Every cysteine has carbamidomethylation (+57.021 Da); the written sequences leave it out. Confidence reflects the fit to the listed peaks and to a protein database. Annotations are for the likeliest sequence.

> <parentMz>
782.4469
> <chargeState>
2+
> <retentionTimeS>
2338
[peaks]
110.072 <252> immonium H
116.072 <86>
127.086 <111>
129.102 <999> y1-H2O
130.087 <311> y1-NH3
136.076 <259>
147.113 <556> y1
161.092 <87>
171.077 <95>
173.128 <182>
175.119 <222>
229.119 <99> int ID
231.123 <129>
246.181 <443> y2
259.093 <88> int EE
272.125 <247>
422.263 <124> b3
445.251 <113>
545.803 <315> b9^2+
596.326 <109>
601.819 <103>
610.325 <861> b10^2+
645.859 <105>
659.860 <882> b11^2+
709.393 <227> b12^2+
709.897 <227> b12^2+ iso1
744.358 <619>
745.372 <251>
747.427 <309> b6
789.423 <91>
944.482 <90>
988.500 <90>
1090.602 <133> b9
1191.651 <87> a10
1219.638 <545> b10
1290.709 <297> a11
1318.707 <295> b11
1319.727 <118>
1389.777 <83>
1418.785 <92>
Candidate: KHRPIDTLEEVVK
Probability: 99%
Mods: none
Molecular formula: C69H118N20O21
Organism: Dreissena polymorpha
Precursor neutral mass: 1562.879 Da

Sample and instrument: The analysed material came from Dreissena polymorpha. Digestion enzyme: trypsin. Mass spectrometer: Q Exactive HF.